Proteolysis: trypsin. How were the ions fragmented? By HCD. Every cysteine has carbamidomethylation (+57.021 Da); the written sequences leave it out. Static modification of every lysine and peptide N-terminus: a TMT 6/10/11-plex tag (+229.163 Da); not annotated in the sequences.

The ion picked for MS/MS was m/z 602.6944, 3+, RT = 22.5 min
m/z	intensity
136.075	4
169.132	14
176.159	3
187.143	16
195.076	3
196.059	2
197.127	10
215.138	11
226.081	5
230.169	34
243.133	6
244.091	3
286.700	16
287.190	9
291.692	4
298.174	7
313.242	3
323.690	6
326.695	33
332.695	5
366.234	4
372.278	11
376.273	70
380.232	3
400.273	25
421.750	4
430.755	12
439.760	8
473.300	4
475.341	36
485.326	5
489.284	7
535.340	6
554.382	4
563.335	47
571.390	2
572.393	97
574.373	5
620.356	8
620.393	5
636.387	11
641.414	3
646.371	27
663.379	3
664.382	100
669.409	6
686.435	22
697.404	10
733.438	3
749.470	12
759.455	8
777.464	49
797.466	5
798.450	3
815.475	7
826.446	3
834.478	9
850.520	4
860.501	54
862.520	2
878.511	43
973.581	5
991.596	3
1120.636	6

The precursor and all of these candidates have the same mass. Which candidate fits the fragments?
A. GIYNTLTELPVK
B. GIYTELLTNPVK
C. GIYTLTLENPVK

GIYTLTLENPVK, candidate C. Matched b and y ions by option: 7 for A, 10 for B and 14 for C.

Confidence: 99%
Assigned peaks: immonium Y at 136.08, internal PV-CO at 169.13, internal TL-CO at 187.14, internal PV at 197.13, internal TL at 215.14, internal EN-H2O at 226.08, tag ion at 230.17, internal LE at 243.13, internal EN at 244.09, y3++ at 286.70, b1 at 287.19, a2 at 372.28, y1 at 376.27, b2 at 400.27, y2 at 475.34, a3 at 535.34, y3-H2O at 554.38, b3 at 563.34, y3 at 572.39, a4 at 636.39, b4-H2O at 646.37, b4 at 664.38, y4-NH3 at 669.41, y4 at 686.44, a5 at 749.47, b5-H2O at 759.46, b5 at 777.46, y5-H2O at 797.47, y5-NH3 at 798.45, y5 at 815.48, a6 at 850.52, b6-H2O at 860.50, b6 at 878.51, b7-H2O at 973.58, b7 at 991.60, b8 at 1120.64